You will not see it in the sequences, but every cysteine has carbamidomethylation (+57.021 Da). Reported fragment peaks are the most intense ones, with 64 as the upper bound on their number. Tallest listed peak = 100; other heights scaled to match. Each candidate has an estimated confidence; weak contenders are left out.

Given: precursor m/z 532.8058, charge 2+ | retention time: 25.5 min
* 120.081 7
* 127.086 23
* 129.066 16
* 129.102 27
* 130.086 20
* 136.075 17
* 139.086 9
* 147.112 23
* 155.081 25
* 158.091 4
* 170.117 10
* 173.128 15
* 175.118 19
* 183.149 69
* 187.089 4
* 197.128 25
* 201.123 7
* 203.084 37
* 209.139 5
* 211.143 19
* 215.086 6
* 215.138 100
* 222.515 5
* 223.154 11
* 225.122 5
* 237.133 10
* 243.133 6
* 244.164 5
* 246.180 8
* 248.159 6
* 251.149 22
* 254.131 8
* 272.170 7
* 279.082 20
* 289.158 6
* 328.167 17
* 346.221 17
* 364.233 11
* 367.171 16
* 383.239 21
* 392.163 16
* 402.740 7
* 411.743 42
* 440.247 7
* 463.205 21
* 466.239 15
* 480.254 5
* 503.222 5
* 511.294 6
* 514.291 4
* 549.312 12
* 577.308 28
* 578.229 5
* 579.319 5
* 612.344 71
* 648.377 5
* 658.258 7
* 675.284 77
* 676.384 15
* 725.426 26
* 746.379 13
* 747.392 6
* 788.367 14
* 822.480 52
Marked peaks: 147.112 y1 +K, 246.180 y2 +V, 383.239 y3 +H, 511.294 y4 +Q, 612.344 y5 +T, 725.426 y6 +I, 822.480 y7 +P, 411.743 y7++, 243.133 b2 +EI, 129.102 y1-H2O, 130.086 y1-NH3, 402.740 y7-H2O++, 225.122 b2-H2O, 215.138 a2, 367.171 int(TQH), 440.247 int(PITQ), 466.239 int(TQHV), 480.254 int(ITQH), 577.308 int(PITQH)
First choice: EIPITQHVK
Match probability: 0.99
Mods: none; Chemical formula: C48H81N13O14; Calculated monoisotopic mass: 1063.6026 Da; Error: -5.2 ppm; Matched intensity: 42%; Cleavages seen: 7 of 8; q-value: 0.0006; Source protein: Ribosomal protein S6 kinase (Rps6ka6, B1B0X3)
Probable second peptide in the scan: M(ox)MIPDCQR/2 at m/z 533.72, with 175.118 y1, 279.082 b2, 392.163 b3, 463.205 y3, 578.229 y4, 675.284 y5, 788.367 y6

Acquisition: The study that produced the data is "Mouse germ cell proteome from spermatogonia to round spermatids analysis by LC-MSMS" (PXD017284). The biological source of the sample is Mus musculus. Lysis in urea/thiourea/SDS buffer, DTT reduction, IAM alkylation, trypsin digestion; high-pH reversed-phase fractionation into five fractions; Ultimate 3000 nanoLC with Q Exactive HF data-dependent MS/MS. Sample details: material: male germ cells; fraction: fraction 2. Enzyme used for proteolysis: trypsin. Instrument = Q Exactive HF; fragmentation = HCD.